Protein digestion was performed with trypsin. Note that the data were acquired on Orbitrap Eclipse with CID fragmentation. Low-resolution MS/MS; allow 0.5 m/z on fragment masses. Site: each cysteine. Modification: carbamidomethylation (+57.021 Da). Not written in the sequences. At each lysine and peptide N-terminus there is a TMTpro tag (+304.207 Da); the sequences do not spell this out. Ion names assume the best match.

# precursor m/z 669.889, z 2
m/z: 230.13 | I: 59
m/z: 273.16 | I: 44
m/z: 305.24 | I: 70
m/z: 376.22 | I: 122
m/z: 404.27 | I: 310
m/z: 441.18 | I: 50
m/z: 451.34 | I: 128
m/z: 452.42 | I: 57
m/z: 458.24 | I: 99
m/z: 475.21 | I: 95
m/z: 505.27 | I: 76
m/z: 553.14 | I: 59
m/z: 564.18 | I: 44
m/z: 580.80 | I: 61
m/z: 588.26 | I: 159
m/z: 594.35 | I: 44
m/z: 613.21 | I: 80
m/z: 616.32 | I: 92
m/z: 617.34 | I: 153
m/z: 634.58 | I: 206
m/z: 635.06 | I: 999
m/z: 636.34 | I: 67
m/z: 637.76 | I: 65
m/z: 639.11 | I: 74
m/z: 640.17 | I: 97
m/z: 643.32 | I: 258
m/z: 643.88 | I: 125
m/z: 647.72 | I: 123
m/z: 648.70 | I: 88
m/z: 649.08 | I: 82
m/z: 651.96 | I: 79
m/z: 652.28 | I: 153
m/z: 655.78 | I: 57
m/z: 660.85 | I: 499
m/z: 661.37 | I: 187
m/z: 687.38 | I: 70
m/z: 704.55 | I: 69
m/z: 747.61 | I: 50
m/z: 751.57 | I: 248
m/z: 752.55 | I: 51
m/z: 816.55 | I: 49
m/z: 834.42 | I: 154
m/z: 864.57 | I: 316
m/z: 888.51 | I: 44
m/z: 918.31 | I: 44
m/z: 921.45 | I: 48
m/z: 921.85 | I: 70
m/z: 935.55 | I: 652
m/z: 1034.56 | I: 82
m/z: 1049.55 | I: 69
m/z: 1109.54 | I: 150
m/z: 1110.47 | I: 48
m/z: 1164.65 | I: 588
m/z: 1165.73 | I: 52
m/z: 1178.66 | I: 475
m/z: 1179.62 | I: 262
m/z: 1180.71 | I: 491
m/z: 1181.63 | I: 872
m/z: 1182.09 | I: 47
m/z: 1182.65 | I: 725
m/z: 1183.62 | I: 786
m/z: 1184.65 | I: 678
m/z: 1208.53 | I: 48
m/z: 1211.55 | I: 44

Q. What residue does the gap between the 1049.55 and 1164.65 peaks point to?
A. Between the peaks lies a gap of 115.10, matching aspartate (D), for which the residue mass is 115.03.

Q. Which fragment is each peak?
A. 475.21: y4 | 588.26: y5 | 687.38: y6 | 834.42: y7 | 935.55: y8 | 404.27: b1 | 505.27: b2 | 652.28: b3 | 751.57: b4 | 864.57: b5 | 921.45: b6 | 1049.55: b7 | 1164.65: b8 | 273.16: y2-17 | 458.24: y4-17 | 816.55: y7-18 | 376.22: a1 | 660.85: precursor-18^2 | 752.55: b4+i | 1165.73: b8+i

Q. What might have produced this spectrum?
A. VTFVIGQDR 99%

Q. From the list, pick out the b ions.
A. b1, b2, b3, b4, b5, b6, b7 and b8.